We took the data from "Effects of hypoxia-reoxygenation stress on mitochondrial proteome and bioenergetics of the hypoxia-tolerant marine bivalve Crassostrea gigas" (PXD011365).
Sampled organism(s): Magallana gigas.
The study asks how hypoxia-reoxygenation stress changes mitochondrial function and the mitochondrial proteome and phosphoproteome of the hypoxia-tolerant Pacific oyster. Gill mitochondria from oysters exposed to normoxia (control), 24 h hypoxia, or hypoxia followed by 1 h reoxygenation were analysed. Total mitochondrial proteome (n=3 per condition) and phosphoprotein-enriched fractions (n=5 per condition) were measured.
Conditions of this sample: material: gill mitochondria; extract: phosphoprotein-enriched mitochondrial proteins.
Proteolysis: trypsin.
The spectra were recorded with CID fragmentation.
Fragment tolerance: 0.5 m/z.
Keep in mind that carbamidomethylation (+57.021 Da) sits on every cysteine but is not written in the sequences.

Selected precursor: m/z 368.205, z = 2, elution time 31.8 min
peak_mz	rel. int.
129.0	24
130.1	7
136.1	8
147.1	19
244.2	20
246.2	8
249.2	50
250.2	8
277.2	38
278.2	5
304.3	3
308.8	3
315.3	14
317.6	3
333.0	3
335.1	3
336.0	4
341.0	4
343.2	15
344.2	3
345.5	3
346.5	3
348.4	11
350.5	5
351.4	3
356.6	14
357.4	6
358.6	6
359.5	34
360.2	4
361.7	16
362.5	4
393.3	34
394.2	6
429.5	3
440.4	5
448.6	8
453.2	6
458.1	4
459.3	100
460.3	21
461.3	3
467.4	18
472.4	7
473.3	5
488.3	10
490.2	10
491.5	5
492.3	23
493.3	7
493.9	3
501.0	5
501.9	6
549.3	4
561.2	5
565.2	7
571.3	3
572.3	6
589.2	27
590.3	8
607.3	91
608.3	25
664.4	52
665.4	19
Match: AGDVFVK (confidence 0.99)
Monoisotopic mass: 734.3963 Da
Bond coverage: 6 of 6
Observed mass: 734.395 Da
Peak assignments: 607.3 (y5), 664.4 (y6), 359.5 (prec-H2O^2+), 393.3 (y3), 589.2 (b6), 608.3 (y5 isotope), 129.0 (b2), 492.3 (y4), 244.2 (b3), 147.1 (y1), 665.4 (y6 isotope), 343.2 (b4), 490.2 (b5), 590.3 (b6 isotope), 246.2 (y2), 493.3 (y4 isotope), 394.2 (y3 isotope), 571.3 (b6-H2O)